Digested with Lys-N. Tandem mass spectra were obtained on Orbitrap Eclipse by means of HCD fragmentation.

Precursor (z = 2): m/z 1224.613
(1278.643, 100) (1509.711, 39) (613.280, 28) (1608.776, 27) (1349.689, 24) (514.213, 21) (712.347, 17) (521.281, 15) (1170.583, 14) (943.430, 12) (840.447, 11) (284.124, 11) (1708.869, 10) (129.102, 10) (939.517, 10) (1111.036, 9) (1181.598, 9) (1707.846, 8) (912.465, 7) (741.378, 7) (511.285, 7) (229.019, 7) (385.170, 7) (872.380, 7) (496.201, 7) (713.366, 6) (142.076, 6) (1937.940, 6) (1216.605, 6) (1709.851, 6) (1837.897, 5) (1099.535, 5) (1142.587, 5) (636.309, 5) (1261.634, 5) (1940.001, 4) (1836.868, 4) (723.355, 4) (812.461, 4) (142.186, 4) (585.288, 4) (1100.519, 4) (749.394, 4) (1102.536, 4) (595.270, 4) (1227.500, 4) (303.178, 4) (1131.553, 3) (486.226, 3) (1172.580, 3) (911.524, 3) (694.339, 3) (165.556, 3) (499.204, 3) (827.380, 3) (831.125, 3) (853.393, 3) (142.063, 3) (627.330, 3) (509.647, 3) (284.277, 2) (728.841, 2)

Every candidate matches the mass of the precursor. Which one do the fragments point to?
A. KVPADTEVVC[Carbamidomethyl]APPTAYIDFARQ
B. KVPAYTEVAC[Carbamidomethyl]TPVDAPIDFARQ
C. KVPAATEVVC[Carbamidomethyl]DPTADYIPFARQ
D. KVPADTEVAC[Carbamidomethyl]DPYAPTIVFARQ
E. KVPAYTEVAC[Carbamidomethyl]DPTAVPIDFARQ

A

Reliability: 99%
Assignments:
y2+	303.178
y4+	521.281
y5+	636.309
y6+	749.394
y7+	912.465
y10+	1181.598
y11+	1278.643
y12+	1349.689
y13+	1509.711
y14+	1608.776
y15+	1707.846
y16+	1836.868
y17+	1937.940
y20++	1111.036
b5+	511.285
b7+	741.378
b8+	840.447
b9+	939.517
b10+	1099.535
b11+	1170.583
y11-NH3+	1261.634
y20-NH3++	1102.536
b7-H2O+	723.355
b21-H2O++	1142.587
a9+	911.524
internal PAD	284.124
internal PADT	385.170
internal PADTE	514.213
internal PADTEV	613.280